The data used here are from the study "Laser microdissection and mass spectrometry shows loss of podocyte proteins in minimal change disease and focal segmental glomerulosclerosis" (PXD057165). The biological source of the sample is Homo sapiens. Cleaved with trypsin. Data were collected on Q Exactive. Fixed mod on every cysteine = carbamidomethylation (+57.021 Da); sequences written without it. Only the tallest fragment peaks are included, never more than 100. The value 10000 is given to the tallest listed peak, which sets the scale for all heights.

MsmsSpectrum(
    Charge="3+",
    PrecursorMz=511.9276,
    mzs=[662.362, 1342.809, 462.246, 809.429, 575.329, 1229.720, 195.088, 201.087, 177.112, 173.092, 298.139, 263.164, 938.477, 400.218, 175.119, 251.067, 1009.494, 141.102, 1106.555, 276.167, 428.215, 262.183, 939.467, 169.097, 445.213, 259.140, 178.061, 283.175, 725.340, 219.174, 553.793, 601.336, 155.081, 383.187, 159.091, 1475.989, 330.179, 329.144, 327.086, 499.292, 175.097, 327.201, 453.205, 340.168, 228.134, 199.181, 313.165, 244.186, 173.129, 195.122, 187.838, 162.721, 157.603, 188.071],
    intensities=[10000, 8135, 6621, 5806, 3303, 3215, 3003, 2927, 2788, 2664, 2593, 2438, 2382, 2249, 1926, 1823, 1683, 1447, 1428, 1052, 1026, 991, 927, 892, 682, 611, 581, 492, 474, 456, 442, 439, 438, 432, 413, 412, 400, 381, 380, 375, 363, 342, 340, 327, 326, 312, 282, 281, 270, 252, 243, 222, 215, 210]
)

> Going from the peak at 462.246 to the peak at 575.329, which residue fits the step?
Peak-to-peak difference 113.083; matches leucine or isoleucine (L/I), residue mass 113.084.

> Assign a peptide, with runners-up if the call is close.
AEAGVPAEFSIWTR, almost certain, 99%

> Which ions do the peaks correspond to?
mz,ion
141.10,int PA-CO
159.09,imm W
169.10,int PA
173.09,a2
175.12,y1
201.09,b2
228.13,int AGV
259.14,y2-NH3
276.17,y2
298.14,int PAE
329.14,b4
400.22,a5
428.22,b5
445.21,y3-NH3
462.25,y3
553.79,y9^2
575.33,y4
662.36,y5
725.34,b8
809.43,y6
938.48,y7
1009.49,y8
1106.56,y9